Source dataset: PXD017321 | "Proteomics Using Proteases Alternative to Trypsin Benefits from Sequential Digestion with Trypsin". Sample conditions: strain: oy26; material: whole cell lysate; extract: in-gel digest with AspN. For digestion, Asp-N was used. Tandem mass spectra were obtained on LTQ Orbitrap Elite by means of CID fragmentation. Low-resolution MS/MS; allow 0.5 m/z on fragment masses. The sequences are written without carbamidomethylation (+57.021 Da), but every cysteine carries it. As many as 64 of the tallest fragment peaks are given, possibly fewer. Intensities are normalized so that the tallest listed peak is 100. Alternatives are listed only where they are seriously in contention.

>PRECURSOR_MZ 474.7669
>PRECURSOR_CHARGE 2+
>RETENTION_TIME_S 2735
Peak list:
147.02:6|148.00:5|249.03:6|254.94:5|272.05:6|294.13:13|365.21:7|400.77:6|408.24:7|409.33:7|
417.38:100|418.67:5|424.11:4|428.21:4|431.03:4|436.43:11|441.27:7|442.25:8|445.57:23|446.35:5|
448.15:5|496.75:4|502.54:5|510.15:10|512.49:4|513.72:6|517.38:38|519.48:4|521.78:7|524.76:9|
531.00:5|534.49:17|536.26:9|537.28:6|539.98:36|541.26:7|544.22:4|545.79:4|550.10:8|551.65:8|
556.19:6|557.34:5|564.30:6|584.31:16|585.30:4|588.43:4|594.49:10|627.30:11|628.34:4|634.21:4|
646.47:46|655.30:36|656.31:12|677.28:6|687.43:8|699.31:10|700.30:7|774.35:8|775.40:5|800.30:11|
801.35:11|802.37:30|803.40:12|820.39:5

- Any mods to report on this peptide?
  The answer is no.

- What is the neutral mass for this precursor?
  In daltons, 947.519, from (m/z − 1.00728) × 2.

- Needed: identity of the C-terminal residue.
  It is lysine (K).

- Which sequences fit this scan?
  1. DRLAQAFK | secure, 98%

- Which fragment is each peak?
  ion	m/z
y1	147.02
y2	294.13
y3	365.21
y5	564.30
y6	677.28
y7(2+)	417.38
b2	272.05
b5	584.31
b6	655.30
b7	802.37
b2-NH3	254.94
a6	627.30
b5+i	585.30
b6+i	656.31
b7+i	803.40

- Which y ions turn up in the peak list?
  y1, y2, y3, y5, y6 and y7.